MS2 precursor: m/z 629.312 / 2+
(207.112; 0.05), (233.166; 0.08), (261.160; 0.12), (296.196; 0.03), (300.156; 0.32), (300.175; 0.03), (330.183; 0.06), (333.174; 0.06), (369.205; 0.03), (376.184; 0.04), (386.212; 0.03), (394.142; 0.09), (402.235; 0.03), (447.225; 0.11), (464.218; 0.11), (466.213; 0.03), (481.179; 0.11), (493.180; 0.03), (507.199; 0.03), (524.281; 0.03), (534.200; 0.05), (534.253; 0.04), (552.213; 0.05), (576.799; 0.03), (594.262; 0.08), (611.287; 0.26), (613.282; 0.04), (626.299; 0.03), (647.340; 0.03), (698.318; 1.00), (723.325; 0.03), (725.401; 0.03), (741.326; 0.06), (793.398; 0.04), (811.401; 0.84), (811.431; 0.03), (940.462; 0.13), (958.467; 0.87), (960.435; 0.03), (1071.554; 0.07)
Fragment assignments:
m/z 333.174: y3
m/z 464.218: y4
m/z 611.287: y5
m/z 698.318: y6
m/z 811.401: y7
m/z 958.467: y8
m/z 1071.554: y9
m/z 300.156: b3
m/z 447.225: b4
m/z 647.340: b6
m/z 594.262: y5-NH3
m/z 793.398: y7-H2O
m/z 940.462: y8-H2O
m/z 233.166: internal LF-CO
m/z 261.160: internal LF
m/z 394.142: internal FMD
m/z 481.179: internal SFMD
Leading candidate: DALFLSFMDAK
Probability: 0.99
PTMs: none | Molecular formula: C58H88N12O17S | Calculated mass: 1256.6111 Da | Cleavages seen: 7 of 10 | Observed mass: 1256.609 Da | Order taken from the database: D1-A2, D9-K11

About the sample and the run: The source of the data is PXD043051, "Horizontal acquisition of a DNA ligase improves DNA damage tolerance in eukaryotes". The sample was sourced from Adineta vaga. The sample: material: whole animal soluble protein extract. Cleavage enzyme: trypsin. The mass spectrometer was timsTOF Pro.